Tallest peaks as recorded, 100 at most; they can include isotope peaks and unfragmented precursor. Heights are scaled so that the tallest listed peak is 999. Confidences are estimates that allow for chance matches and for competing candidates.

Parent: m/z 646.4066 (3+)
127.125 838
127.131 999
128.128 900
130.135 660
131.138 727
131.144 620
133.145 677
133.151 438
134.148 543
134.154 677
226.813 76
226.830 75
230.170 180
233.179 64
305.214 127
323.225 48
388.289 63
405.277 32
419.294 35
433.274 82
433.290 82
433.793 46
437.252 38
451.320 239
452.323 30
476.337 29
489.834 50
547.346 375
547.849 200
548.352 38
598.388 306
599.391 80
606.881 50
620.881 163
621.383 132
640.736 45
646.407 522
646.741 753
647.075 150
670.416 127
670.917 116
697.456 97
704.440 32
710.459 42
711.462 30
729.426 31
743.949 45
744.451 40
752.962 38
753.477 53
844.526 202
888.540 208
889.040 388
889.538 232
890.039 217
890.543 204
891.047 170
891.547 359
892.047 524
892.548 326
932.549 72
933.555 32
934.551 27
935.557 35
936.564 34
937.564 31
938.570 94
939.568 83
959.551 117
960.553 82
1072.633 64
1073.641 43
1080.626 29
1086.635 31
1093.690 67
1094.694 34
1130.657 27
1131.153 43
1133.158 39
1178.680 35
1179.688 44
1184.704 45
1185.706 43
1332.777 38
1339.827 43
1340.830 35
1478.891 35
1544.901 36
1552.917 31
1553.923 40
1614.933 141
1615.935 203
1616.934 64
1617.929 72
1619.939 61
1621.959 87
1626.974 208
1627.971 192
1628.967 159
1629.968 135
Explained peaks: 451.320 (y(1) +K(tmtpro)), 598.388 (y(2) +F), 697.456 (y(3) +V), 844.526 (y(4) +F), 959.551 (y(5) +D), 1072.633 (y(6) +I), 433.274 (b(1) +(tmtpro)-Q), 433.290 (b(2)++ +K(tmtpro)), 489.834 (b(3)++ +I), 1093.690 (b(4) +D), 547.346 (b(4)++), 620.881 (b(5)++ +F), 1339.827 (b(6) +V), 670.416 (b(6)++), 743.949 (b(7)++ +F), 405.277 (a(1)), 640.736 (parent-NH3+++), 646.407 (parent+++), 305.214 (tag ion), 127.125 (tag reporter), 127.131 (tag reporter), 128.128 (tag reporter), 130.135 (tag reporter), 131.138 (tag reporter), 131.144 (tag reporter), 133.145 (tag reporter), 133.151 (tag reporter), 134.148 (tag reporter), 134.154 (tag reporter), 433.793 (b(2)++ M+1), 452.323 (y(1) M+1), 547.849 (b(4)++ M+1), 548.352 (b(4)++ M+2), 599.391 (y(2) M+1), 621.383 (b(5)++ M+1), 646.741 (parent+++ M+1), 647.075 (parent+++ M+2), 670.917 (b(6)++ M+1), 744.451 (b(7)++ M+1), 960.553 (y(5) M+1), 1073.641 (y(6) M+1), 1094.694 (b(4) M+1), 1340.830 (b(6) M+1)
Call: (tmtpro)-QK(tmtpro)IDFVFK(tmtpro)
Probability: 99%
Mods: a TMTpro tag on the N-terminus, a TMTpro tag on K2 and a TMTpro tag on K8; Monoisotopic mass: 1936.1968 Da; Precursor error: +0.6 ppm; Intensity explained: 67%; Cleavages seen: 7 of 7; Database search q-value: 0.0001; From protein: DUF4442 domain-containing protein (Bd2157, Q6ML61); Residues: 104-111; Taxon: Bdellovibrio bacteriovorus; Residues the ladder does not order: none

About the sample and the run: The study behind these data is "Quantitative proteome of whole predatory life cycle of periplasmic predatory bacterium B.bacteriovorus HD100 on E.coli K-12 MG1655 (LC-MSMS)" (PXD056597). The biological source of the sample is Bdellovibrio bacteriovorus HD100. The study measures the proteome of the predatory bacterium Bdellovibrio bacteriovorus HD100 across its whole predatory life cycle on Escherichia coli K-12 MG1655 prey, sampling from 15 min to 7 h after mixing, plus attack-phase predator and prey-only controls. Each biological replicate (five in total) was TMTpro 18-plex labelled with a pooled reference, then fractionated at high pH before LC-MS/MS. Recorded for this sample: strain: HD100 and K-12 MG1655; material: cell pellet; genotype: wild type; medium: Ca/HEPES buffer. Enzyme used for proteolysis: trypsin. Which instrument? Orbitrap Fusion Lumos.